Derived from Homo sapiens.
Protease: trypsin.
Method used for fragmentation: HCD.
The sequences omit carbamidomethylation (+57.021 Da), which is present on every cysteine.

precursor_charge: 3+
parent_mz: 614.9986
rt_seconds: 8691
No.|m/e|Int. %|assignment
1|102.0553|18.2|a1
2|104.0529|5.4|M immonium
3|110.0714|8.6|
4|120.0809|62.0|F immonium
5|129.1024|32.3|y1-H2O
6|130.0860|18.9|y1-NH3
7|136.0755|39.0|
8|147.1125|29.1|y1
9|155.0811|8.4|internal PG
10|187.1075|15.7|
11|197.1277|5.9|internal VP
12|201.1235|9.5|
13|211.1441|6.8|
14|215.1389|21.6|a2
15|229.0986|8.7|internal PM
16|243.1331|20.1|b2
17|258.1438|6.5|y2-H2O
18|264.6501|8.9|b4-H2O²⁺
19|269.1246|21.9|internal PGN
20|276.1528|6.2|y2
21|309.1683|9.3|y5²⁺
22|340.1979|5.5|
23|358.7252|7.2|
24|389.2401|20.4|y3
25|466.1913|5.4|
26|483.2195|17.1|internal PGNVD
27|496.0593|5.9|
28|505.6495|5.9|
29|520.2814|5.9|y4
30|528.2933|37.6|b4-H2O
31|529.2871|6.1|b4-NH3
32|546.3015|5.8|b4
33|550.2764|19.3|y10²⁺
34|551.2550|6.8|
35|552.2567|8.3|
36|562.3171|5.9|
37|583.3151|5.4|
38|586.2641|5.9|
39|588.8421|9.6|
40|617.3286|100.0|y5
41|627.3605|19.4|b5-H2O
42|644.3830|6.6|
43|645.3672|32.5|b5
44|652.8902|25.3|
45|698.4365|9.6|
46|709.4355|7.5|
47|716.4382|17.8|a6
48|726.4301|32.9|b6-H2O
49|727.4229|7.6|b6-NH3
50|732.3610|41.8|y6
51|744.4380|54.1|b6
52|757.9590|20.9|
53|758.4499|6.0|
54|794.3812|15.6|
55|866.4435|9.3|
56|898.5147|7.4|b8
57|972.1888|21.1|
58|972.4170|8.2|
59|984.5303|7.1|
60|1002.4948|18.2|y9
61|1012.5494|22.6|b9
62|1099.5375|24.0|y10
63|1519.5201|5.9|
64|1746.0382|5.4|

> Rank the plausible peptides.
ELFRVVPGNVDPMLEK (prob. 0.99)

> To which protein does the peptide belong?
CMP-N-acetylneuraminate-beta-galactosamide-alpha-2,3-sialyltransferase 1 (ST3GAL1, Q11201), residues 119 to 134.

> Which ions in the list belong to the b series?
b2, b4, b5, b6, b8 and b9.

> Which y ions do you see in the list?
y1, y2, y3, y4, y5, y6, y9 and y10.

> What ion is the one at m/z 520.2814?
The identity of the m/z 520.2814 peak is y4: the last 4 residues (MLEK), charge 1+.